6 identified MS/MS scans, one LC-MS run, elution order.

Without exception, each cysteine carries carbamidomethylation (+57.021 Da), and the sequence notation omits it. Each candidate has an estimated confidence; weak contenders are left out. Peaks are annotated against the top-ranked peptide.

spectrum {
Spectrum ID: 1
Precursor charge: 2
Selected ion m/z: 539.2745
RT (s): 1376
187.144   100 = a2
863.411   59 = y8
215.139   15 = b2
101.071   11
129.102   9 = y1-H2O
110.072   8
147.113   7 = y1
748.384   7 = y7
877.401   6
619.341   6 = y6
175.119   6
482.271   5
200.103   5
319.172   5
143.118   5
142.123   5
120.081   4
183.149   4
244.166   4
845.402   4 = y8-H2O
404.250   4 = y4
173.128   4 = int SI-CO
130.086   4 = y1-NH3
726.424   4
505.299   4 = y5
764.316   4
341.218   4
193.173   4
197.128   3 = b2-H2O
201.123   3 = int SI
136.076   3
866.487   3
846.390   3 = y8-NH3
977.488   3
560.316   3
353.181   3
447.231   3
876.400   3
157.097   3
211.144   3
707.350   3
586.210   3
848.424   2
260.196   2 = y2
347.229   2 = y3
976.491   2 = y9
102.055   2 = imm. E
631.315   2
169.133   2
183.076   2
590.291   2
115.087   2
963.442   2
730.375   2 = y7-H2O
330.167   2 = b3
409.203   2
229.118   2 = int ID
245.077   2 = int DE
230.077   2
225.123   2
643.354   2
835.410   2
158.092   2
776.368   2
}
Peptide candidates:
1. TIDENTGSIK, probability 99%
Precursor mass error: -0.5 ppm; Organism: Homo sapiens; Observed mass: 1076.534 Da

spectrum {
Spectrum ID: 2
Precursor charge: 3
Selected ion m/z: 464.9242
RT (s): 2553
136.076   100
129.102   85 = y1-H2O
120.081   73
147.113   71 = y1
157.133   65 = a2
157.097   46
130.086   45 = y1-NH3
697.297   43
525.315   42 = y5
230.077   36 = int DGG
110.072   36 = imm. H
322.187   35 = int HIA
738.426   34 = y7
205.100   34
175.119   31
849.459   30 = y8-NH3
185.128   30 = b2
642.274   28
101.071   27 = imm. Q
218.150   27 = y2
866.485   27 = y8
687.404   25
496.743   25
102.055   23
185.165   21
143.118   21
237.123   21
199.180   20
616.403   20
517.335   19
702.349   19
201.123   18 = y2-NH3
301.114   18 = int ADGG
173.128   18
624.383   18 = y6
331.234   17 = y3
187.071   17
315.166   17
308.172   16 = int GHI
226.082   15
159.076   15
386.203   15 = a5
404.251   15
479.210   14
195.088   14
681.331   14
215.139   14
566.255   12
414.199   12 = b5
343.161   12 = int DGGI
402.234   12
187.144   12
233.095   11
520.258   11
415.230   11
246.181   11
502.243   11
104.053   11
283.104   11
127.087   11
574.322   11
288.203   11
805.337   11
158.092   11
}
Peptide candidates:
1. IADGGIQNVGHIAK, probability 99%
Precursor mass error: -1.0 ppm; Organism: Homo sapiens; Observed mass: 1391.751 Da

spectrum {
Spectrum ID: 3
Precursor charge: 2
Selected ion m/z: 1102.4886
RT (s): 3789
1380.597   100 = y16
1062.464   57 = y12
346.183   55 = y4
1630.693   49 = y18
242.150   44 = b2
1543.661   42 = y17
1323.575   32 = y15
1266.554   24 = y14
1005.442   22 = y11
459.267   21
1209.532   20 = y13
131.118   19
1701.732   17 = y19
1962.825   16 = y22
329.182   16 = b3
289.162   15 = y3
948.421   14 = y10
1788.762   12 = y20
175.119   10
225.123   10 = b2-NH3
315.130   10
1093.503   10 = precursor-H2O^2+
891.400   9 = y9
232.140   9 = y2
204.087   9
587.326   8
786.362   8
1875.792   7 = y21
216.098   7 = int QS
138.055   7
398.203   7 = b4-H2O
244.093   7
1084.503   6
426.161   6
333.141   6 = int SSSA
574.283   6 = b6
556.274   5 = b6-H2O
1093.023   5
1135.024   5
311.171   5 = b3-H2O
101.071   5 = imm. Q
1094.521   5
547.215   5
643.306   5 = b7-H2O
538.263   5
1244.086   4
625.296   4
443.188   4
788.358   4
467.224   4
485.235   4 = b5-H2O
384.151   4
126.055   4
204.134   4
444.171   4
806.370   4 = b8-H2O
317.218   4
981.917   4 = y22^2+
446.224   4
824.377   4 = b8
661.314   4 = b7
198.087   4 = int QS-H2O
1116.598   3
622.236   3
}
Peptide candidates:
1. LQSSSASYGGGFGGGSCQLGGGRG, probability 95%
Precursor mass error: -3.9 ppm; Organism: Homo sapiens; Observed mass: 2202.963 Da

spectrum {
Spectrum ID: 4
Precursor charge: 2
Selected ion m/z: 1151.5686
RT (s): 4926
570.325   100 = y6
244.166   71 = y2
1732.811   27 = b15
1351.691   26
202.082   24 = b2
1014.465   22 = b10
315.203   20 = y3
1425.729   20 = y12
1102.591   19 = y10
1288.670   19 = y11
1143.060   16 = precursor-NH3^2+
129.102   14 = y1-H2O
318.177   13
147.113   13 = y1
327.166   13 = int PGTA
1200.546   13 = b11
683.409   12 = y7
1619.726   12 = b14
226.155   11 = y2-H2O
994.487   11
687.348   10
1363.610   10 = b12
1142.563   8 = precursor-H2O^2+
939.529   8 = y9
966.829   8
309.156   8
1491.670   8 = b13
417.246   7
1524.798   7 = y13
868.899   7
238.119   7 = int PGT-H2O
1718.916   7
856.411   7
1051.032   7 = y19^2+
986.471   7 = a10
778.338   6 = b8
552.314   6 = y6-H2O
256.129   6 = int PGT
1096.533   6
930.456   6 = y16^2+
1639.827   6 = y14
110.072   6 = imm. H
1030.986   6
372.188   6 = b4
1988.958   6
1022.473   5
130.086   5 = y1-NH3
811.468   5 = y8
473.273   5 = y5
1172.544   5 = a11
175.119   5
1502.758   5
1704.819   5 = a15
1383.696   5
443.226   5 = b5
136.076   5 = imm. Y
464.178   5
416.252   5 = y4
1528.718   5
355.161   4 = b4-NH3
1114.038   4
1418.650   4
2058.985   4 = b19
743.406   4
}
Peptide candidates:
1. SNIGAGYDVHWYQQLPGTAPK, probability 99%
Precursor mass error: +2.1 ppm; Organism: Homo sapiens; Observed mass: 2301.123 Da

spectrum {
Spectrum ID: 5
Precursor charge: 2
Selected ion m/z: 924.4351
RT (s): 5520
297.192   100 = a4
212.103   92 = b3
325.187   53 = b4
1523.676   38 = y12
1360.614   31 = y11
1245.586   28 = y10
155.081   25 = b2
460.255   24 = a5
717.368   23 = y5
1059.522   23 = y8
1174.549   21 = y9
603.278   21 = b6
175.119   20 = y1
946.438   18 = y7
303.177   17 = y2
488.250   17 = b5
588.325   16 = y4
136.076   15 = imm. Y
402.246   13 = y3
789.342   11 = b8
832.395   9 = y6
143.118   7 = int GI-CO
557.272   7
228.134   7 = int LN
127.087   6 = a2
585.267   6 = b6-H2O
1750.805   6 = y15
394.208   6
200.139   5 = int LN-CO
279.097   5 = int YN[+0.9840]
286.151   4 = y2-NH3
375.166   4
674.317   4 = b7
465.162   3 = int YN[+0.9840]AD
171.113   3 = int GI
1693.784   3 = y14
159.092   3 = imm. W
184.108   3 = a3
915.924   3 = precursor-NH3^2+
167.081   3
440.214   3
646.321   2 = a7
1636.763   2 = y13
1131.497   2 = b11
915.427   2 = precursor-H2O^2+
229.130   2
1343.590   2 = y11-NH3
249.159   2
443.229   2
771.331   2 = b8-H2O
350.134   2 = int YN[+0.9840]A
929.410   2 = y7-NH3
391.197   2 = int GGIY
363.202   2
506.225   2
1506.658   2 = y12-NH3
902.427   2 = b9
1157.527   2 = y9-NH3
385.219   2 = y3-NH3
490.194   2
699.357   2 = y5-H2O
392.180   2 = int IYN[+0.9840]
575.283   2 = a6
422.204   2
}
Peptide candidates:
1. PGGIYN[+0.9840]ADLNDEWVQR, probability 99%
Precursor mass error: +3.8 ppm; Organism: Homo sapiens; Observed mass: 1846.856 Da

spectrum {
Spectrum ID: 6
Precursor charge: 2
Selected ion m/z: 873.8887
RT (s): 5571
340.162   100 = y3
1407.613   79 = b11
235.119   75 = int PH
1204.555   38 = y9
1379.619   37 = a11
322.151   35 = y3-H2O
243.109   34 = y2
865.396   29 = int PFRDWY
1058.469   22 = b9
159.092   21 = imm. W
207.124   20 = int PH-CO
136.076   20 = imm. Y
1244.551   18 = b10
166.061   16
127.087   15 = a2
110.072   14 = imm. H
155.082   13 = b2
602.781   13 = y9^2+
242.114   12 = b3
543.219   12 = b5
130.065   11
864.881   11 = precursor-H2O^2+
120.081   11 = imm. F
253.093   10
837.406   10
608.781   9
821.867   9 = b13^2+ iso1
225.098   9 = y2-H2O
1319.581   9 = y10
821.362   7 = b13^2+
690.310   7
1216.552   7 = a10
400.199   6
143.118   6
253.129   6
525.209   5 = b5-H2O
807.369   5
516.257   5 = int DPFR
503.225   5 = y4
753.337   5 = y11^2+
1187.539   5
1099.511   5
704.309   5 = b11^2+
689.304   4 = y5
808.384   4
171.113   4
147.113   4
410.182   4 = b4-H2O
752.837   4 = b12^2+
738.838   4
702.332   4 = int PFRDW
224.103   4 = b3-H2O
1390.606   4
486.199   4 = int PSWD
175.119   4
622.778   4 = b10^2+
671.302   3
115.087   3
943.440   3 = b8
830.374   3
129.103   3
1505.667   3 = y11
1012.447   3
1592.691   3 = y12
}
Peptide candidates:
1. GPSWDPFRDWYPHS, probability 99%
Precursor mass error: +2.4 ppm; Organism: Homo sapiens; Observed mass: 1745.763 Da

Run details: This sample is of Homo sapiens origin. Sample conditions: material: saliva; clinical group: healthy; fraction: 6. The method of fragmentation was HCD.